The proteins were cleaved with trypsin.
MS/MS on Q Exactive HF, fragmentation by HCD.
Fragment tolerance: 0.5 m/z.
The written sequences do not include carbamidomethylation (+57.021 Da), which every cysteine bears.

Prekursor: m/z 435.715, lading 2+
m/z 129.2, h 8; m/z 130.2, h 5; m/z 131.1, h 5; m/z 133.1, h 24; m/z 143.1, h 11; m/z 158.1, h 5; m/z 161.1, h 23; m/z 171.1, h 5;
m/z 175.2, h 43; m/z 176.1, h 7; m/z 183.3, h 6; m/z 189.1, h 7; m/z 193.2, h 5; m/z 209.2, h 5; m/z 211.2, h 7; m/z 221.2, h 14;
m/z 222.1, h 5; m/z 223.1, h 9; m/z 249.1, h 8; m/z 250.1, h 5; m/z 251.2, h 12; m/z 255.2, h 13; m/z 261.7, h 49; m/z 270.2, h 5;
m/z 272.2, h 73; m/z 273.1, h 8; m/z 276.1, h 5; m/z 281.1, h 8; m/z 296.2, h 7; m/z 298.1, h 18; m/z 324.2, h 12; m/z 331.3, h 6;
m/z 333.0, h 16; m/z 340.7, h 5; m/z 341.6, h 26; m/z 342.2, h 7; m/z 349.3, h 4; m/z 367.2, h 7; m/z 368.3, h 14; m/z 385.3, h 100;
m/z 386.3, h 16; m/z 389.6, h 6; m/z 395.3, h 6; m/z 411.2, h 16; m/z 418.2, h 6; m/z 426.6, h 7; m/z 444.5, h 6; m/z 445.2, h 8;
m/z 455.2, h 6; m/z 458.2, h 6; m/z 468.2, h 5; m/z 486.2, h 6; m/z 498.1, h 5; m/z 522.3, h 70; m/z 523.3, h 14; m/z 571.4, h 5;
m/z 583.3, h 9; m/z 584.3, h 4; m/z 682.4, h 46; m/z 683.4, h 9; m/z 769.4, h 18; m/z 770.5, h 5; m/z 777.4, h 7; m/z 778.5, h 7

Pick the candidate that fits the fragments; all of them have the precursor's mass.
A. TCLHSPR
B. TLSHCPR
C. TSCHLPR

C.

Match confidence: almost certain, 99%
Peak assignments: 385.3 y3 | 272.2 y2 | 522.3 y4 | 261.7 y4²⁺ | 682.4 y5 | 175.2 y1 | 341.6 y5²⁺ | 161.1 a2 | 769.4 y6 | 386.3 y3 13C | 523.3 y4 13C | 368.3 y3-NH3 | 255.2 y2-NH3 | 683.4 y5 13C | 189.1 b2 | 458.2 a4 | 486.2 b4 | 770.5 y6 13C | 171.1 b2-H2O | 468.2 b4-H2O | 158.1 y1-NH3